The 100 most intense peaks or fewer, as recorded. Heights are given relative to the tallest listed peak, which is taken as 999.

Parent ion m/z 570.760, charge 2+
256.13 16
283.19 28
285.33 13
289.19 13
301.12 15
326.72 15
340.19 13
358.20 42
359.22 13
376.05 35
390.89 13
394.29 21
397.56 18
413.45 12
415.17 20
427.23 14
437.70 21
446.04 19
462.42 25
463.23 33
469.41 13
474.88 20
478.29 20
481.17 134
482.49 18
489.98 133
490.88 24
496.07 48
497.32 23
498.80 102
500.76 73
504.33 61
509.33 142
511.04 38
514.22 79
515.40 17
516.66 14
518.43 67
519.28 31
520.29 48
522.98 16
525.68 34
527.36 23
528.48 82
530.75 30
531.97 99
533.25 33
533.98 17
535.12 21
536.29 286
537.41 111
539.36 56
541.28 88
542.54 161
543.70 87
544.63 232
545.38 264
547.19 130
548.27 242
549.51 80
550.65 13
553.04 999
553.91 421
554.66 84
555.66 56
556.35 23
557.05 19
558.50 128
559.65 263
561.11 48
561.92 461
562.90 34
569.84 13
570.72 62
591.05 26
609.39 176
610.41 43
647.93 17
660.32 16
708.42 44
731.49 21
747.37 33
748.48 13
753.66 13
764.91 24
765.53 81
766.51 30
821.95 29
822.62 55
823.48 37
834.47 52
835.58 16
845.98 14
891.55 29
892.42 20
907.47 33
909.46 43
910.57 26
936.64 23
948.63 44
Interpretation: GSSSGGVKSSGGSS
Assignment confidence: very strong, 99%
Modified residues: none
Formula: C42H73N15O22
Calculated mass: 1139.5055 Da
Protein: Keratin, type II cytoskeletal 1 (KRT1, P04264)
Residues: 617-630
Taxon: Homo sapiens
Cleavage: one end was not made by the enzyme
Residues whose order the peaks leave open: S4-G5, G11-S14
Peak labels:
m/z 561.92: parent-H2O++
m/z 609.39: y7+
m/z 542.54: y13++
m/z 481.17: y6+
m/z 489.98: y12-H2O++
m/z 498.80: y12++
m/z 765.53: y9+
m/z 514.22: b7-H2O+
m/z 834.47: b10+
m/z 708.42: y8+
m/z 610.41: y7+ isotope
m/z 909.46: y11+
m/z 358.20: b5-H2O+
m/z 463.23: y6-H2O+
m/z 766.51: y9+ isotope
m/z 910.57: y11+ isotope
m/z 394.29: y5+
m/z 415.17: b6-H2O+
m/z 515.40: b7-H2O+ isotope
m/z 835.58: b10+ isotope
m/z 359.22: b5-H2O+ isotope

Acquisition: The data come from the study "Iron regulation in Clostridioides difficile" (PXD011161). Species sampled: Clostridioides difficile 050-P50-2011. Recorded for this sample: material: cells (cytoplasmic proteome); genotype: wild type; treatment: low iron; dose: 0.2 µM iron; time: exponential growth phase; medium: Clostridium difficile minimal medium (CDMM). Digestion: trypsin. Tandem mass spectra were obtained on LTQ Orbitrap Elite by means of CID fragmentation. Expect fragment mass errors of up to 0.5 m/z.